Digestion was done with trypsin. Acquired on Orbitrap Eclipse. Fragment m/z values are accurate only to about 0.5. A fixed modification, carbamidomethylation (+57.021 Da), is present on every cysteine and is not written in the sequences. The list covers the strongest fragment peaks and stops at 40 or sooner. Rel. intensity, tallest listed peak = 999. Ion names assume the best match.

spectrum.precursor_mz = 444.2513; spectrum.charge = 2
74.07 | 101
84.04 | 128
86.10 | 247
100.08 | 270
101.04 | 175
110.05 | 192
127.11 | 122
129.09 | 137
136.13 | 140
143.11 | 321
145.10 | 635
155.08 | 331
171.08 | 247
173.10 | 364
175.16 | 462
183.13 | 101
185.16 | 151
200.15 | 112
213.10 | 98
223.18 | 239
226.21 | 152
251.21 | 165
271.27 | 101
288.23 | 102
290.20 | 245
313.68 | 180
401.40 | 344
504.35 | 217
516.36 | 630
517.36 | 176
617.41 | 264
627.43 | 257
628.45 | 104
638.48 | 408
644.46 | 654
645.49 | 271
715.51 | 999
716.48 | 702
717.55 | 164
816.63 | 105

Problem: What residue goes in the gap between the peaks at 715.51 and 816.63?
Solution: The separation is 101.12, consistent with threonine (T) at residue mass 101.05.

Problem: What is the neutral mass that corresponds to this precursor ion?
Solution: Applying (m/z − 1.00728) × 2 yields 886.488 Da.

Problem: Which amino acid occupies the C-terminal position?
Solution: R = arginine.

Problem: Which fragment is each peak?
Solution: 175.16 y1, 288.23 y2, 401.40 y3, 516.36 y4, 644.46 y5, 715.51 y6, 816.63 y7, 173.10 b2, 271.27 y2-NH3, 627.43 y5-NH3, 155.08 b2-H2O, 226.21 b3-H2O, 145.10 a2, 86.10 imm(L/I), 517.36 y4 M+1, 628.45 y5-NH3 M+1, 645.49 y5 M+1

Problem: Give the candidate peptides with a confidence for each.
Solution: ATAQDLIR
Posterior probability: 99%

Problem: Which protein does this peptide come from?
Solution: Uncharacterized protein (TGME49_209490, S8F8V2), residues 278 to 285.

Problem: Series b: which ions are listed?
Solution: b2.

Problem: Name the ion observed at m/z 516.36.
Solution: m/z: 516.36 | Ion: y4 | Description: the last 4 residues (DLIR), charge 1+

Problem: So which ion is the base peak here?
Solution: At m/z 715.51 the ion is y6, which denotes the last 6 residues (AQDLIR), charge 1+.